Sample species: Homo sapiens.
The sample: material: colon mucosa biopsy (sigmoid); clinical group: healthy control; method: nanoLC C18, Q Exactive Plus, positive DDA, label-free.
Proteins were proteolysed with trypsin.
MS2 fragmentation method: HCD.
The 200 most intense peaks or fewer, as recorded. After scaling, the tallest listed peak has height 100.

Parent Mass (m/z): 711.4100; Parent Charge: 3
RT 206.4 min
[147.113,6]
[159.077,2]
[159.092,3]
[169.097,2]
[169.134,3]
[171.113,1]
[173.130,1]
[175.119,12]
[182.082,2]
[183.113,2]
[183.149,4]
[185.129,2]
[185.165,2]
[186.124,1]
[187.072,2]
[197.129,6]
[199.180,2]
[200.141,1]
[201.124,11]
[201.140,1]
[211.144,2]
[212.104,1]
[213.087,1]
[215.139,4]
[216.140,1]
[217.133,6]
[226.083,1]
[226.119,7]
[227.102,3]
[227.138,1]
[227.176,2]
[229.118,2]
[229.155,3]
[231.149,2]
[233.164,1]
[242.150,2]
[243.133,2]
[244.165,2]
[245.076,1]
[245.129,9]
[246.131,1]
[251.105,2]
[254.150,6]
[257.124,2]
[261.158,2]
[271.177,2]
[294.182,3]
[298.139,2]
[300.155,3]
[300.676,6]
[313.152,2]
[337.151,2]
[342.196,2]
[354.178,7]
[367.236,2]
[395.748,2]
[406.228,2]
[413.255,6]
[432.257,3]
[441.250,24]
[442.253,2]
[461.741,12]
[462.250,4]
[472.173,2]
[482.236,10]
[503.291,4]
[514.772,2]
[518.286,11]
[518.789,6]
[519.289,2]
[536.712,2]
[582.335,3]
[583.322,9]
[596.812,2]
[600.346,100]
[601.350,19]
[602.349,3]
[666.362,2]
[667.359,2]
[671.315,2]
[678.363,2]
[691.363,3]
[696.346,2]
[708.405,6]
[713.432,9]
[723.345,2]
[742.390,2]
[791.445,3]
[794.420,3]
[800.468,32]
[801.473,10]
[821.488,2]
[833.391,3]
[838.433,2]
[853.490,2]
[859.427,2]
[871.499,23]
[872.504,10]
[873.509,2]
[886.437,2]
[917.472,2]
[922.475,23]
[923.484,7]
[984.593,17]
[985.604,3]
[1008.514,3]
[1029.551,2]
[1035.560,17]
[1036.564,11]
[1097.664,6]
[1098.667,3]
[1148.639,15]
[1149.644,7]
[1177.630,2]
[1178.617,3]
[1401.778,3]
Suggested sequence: FPPVPQQQLLLASLPAGSLR
Chance of being right: 99%
Other possibilities: none found
PTMs: none
Calculated mass: 2131.2154 Da
Source protein: Alpha-N-acetylgalactosaminide alpha-2,6-sialyltransferase 1 (ST6GALNAC1, Q9NSC7)
Protein positions: 342-361
Organism: Homo sapiens
Observed mass: 2131.208 Da
Order taken from the database: F1-P2, P3-V4, P5-Q6, G17-L19
Assignments: 159.077 [int(AS)] | 169.097 [int(PA)] | 169.134 [int(PV-CO)] | 173.130 [int(SL-CO)] | 175.119 [y1] | 183.113 [int(SL-H2O)] | 183.149 [int(LP-CO)] | 185.129 [int(LA)] | 197.129 [int(PV)] | 199.180 [int(LL-CO)] | 201.124 [int(SL)] | 211.144 [int(LP)] | 217.133 [a2] | 226.119 [int(PQ)] | 227.176 [int(LL)] | 242.150 [int(QL)] | 245.129 [b2] | 246.131 [b2 iso1] | 257.124 [int(QQ)] | 271.177 [y2-NH3] | 294.182 [int(PPV)] | 300.676 [y6++] | 313.152 [int(PAGS)] | 354.178 [int(PQQ)] | 413.255 [a4] | 432.257 [y4] | 441.250 [b4] | 442.253 [b4 iso1] | 482.236 [int(PQQQ)] | 503.291 [y5] | 519.289 [int(PPVPQ)] | 582.335 [y6-H2O] | 583.322 [y6-NH3] | 600.346 [y6] | 601.350 [y6 iso1] | 602.349 [y6 iso2] | 666.362 [b6] | 708.405 [int(PQQQLL)] | 713.432 [y7] | 794.420 [b7] | 800.468 [y8] | 801.473 [y8 iso1] | 853.490 [y9-H2O] | 871.499 [y9] | 872.504 [y9 iso1] | 873.509 [y9 iso2] | 922.475 [b8] | 923.484 [b8 iso1] | 984.593 [y10] | 985.604 [y10 iso1] | 1035.560 [b9] | 1036.564 [b9 iso1] | 1097.664 [y11] | 1098.667 [y11 iso1] | 1148.639 [b10] | 1149.644 [b10 iso1] | 1401.778 [b13-H2O]